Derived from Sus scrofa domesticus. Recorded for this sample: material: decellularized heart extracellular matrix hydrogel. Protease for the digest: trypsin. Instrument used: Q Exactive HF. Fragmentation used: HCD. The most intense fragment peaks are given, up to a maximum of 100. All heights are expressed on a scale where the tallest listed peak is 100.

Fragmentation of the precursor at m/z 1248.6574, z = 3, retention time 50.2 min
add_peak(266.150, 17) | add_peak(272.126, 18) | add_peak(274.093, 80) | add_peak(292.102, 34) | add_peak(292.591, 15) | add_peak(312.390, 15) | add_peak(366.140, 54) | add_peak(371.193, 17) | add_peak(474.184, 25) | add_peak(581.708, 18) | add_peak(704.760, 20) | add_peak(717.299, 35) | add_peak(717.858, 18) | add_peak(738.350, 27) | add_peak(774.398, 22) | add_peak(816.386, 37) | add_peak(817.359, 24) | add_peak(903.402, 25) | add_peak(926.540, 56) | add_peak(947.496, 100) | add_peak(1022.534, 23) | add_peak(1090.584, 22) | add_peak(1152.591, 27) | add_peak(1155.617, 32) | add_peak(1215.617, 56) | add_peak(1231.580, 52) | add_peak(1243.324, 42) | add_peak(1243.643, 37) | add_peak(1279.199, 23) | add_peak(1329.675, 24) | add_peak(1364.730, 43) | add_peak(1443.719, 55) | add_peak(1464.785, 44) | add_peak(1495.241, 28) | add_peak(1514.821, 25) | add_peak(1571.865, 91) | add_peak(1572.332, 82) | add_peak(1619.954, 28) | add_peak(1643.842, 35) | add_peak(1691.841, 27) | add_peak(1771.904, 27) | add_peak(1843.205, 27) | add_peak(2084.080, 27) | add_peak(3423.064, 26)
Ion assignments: 371.193 (int(LQE)), 474.184 (b_4), 717.299 (b_6), 717.858 (b_13(2+)), 774.398 (b_14(2+)), 816.386 (b_7), 903.402 (b_8), 926.540 (y_8), 1090.584 (y_19-NH3(2+)), 1155.617 (y_20(2+)), 1215.617 (y_10), 1364.730 (y_24(2+)), 1443.719 (y_12), 1464.785 (y_26(2+)), 1571.865 (y_28(2+)), 1643.842 (b_15-NH3), 1771.904 (y_15), 2084.080 (y_18)
Proposed peptide: NTEEKDVSLTAFVLIALQEAKDIC(cam)EPQVNSLLR
Confidence: 90%
Not ruled out: none found
Elemental formula: C163H271N43O55S
Explained intensity: 43%
Cleavages seen: 13 of 32
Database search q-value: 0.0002
Observed mass: 3742.950 Da
Stretches of unproven order: N1-E4, T10-V13, A16-Q18, E19-K21, D22-I23, C24-E25, P26-R33